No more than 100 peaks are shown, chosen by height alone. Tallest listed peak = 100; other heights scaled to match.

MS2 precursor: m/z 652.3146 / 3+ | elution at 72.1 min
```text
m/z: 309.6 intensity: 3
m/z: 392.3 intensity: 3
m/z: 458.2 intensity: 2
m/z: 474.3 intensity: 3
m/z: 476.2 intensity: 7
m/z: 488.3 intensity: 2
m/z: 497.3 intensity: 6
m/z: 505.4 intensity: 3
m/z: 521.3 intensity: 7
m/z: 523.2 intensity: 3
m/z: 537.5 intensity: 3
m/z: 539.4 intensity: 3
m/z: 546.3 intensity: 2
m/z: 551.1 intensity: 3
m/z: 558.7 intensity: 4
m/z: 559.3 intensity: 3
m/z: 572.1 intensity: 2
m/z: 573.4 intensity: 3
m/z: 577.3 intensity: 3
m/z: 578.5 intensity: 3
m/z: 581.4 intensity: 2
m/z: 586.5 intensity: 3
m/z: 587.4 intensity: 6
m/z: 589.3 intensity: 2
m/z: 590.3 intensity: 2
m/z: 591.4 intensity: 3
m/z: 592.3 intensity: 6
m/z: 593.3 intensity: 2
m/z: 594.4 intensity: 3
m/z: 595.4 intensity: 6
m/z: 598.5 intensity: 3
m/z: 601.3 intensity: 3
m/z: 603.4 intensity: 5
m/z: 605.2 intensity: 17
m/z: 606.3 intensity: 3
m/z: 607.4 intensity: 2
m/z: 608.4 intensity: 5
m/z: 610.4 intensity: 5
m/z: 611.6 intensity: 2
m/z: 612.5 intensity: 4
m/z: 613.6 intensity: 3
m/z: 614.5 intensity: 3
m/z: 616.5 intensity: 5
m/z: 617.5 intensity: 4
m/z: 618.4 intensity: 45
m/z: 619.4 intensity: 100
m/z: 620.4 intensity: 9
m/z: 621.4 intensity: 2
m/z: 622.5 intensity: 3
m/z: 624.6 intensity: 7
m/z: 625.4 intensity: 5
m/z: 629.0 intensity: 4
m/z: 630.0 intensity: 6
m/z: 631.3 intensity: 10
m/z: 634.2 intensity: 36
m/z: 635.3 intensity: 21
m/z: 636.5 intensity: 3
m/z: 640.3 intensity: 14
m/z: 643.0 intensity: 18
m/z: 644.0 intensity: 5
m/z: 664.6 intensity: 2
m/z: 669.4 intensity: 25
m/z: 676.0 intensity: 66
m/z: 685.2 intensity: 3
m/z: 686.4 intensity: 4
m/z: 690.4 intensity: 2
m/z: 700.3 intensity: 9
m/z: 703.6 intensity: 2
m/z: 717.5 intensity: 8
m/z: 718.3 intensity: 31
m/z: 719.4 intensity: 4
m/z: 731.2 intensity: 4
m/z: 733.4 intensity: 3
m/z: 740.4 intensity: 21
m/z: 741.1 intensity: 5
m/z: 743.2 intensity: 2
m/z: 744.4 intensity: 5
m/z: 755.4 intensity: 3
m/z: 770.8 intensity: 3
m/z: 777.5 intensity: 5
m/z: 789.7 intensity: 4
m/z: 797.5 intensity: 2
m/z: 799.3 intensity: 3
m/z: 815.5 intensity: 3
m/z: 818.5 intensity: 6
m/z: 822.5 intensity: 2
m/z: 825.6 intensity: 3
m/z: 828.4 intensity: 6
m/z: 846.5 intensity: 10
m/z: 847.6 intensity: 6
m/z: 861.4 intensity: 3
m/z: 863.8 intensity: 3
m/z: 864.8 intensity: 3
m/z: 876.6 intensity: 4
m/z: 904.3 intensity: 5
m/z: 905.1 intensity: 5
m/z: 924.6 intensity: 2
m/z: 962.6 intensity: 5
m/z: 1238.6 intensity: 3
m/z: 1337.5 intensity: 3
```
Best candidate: GDM[Oxidation]GVEIPFM[Oxidation]EVPFVQK
Estimated confidence: 99%
Runners-up: none found
Formula: C88H135N19O27S2
Calculated monoisotopic mass: 1953.9216 Da
Precursor mass error: +0.2 ppm
Intensity explained: 51%
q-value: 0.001
Neutral mass: 1953.922 Da
Order not fixed by the main ion series: G1-M3, G4-V5, P8-F9, F14-K17
Peak assignments: {"458.2": "b5-18", "476.2": "b5", "497.3": "y8^2+", "521.3": "y4", "605.2": "b6", "606.3": "b6 isotope", "618.4": "y5", "619.4": "y10^2+", "669.4": "b12^2+", "676.0": "y11^2+", "700.3": "b7-18", "717.5": "y6", "718.3": "b7", "719.4": "b7 isotope", "740.4": "y12^2+", "818.5": "y14^2+", "846.5": "y7", "847.6": "y7 isotope", "962.6": "b9", "1238.6": "b11", "1337.5": "b12"}

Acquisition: Proteolysis: trypsin. Instrument: LTQ Orbitrap Velos, CID. Fragment masses are of low resolution, good to about 0.5 m/z.